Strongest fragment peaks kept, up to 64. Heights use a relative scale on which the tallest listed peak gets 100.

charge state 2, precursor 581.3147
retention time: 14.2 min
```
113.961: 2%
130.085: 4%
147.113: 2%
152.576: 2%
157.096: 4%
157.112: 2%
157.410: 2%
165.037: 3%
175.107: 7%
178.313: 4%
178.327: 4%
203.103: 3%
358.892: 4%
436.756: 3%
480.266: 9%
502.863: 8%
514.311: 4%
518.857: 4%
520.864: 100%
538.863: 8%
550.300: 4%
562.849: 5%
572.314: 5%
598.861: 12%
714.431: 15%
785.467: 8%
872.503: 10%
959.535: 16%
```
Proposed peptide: TTSSASLNRPK (prob. 0.99)
PTMs: none
Formula: C47H84N16O18
Theoretical neutral mass: 1160.6149 Da
Intensity explained: 35%
Backbone bonds with an ion: 6 of 10
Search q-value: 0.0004
Precursor neutral mass: 1160.615 Da
Annotation:
130.09 → y1-NH3
147.11 → y1
175.11 → a2
203.10 → b2
436.76 → y8²⁺
480.27 → y9²⁺
514.31 → y4
572.31 → parent-H2O²⁺
714.43 → y6
785.47 → y7
872.50 → y8
959.54 → y9

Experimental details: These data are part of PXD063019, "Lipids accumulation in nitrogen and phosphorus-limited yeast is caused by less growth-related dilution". The study covers Yarrowia lipolytica and Rhodotorula toruloides. Conditions of this sample: strain: IFO0880; material: cells; method: label-free data-dependent acquisition, Orbitrap Fusion Lumos. Protein cleavage by trypsin. Peptides were fragmented with HCD.